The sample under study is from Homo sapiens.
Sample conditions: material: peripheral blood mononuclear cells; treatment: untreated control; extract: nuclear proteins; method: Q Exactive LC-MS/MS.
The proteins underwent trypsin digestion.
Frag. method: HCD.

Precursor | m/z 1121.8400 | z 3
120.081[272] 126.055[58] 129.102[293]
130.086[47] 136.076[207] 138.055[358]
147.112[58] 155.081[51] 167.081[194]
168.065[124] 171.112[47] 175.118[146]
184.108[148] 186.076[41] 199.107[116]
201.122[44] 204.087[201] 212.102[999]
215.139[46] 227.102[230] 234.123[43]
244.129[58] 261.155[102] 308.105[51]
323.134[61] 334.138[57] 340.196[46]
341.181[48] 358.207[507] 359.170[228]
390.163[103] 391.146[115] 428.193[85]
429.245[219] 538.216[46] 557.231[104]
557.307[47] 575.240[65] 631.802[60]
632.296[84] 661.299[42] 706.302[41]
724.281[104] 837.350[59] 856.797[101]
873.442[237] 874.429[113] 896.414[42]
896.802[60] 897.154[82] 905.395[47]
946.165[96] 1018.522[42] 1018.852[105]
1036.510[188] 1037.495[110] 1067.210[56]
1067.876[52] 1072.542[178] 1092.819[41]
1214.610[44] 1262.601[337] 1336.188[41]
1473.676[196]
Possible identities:
* IGEFC[Carbamidomethyl]MVYSEVPNFSEPNPEYSTQQAPNK as its M+1 isotope, probability 90%
Molecular formula: C148H216N36O50S2; Theoretical neutral mass: 3361.4907 Da; Bond coverage: 11 of 28; Protein: SOSS complex subunit B1 (NABP2, Q9BQ15); Protein positions: 95-123; Protein's organism: Homo sapiens; Neutral mass: 3362.498 Da (M+1 peak)
Fragment annotation: 358.207 (y_3) | 1262.601 (y_11) | 129.102 (y_1-H2O) | 120.081 (imm F) | 873.442 (y_8) | 359.170 (PNF internal) | 429.245 (y_4) | 136.076 (imm Y) | 1473.676 (y_13) | 1036.510 (y_9) | 391.146 (C[Carbamidomethyl]MV internal) | 390.163 (PEY internal) | 261.155 (y_2) | 575.240 (PNFSE internal) | 631.802 (y_11++) | 837.350 (b_7) | 244.129 (y_2-NH3) | 147.112 (y_1) | 334.138 (GEF internal) | 341.181 (y_3-NH3) | 171.112 (b_2) | 557.307 (y_5) | 130.086 (y_1-NH3) | 340.196 (y_3-H2O) | 538.216 (FC[Carbamidomethyl]MV internal) | 706.302 (PEYSTQ internal)